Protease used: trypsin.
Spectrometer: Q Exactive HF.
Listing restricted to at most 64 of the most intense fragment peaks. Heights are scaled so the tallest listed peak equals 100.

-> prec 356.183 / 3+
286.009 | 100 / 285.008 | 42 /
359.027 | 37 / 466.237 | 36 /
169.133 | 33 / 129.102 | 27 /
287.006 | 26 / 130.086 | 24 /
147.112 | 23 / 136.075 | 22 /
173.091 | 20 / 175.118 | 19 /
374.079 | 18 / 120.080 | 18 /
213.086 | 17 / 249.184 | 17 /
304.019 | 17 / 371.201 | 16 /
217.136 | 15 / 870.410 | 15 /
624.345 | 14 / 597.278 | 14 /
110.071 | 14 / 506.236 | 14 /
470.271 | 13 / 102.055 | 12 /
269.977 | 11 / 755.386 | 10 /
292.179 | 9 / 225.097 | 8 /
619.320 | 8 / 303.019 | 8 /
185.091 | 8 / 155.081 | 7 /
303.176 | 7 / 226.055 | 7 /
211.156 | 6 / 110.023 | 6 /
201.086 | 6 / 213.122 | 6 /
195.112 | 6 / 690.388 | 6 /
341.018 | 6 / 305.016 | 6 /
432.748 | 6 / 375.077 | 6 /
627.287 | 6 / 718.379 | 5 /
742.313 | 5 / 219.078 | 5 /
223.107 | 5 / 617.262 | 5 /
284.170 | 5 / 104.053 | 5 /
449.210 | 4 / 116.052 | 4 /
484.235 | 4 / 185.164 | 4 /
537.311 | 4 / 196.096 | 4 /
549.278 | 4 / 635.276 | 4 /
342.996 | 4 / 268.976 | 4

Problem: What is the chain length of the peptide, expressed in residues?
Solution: It contains 9 residues.

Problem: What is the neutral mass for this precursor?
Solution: The calculation (m/z − 1.00728) × 3 returns 1065.527 Da.

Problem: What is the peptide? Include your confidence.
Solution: VPDMSAYRK (0.99)

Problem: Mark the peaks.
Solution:
imm M	104.053
y1-H2O	129.102
y1-NH3	130.086
imm Y	136.075
y1	147.112
a2	169.133
y8++	484.235
y4	537.311
y5	624.345
y6	755.386
y7	870.410

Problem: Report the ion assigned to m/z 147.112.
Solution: The identity of the m/z 147.112 peak is y1: the last residue (K), charge 1+.